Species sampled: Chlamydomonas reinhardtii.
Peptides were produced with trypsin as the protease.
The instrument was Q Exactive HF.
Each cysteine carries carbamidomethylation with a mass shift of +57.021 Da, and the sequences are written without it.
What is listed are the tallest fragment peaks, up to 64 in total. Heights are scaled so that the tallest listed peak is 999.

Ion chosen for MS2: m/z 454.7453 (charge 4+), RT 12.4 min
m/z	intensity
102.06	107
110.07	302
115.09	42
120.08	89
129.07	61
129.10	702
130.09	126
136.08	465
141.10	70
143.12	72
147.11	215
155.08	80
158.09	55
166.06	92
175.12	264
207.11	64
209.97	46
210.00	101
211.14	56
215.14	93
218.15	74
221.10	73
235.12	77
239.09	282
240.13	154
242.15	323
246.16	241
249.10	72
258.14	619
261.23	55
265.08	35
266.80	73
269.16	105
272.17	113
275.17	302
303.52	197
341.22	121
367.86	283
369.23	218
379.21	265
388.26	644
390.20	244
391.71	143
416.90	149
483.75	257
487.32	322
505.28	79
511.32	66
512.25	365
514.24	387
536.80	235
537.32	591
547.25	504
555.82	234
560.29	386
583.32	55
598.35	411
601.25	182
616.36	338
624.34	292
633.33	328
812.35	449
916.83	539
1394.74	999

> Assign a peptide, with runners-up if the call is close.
{"LQHTTKQEYAEVIQK": "99%"}

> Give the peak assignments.
102.06 immonium E
110.07 immonium H
129.10 y1-H2O
130.09 y1-NH3
136.08 immonium Y
147.11 y1
242.15 b2
258.14 y2-NH3
275.17 y2
341.22 int(VIQ)
379.21 b3
388.26 y3
483.75 b8++
487.32 y4
616.36 y5

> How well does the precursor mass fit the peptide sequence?
The calculated value is m/z 454.7454, and the resulting error is -0.3 ppm.

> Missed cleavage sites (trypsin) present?
Uncut after K6; total 1.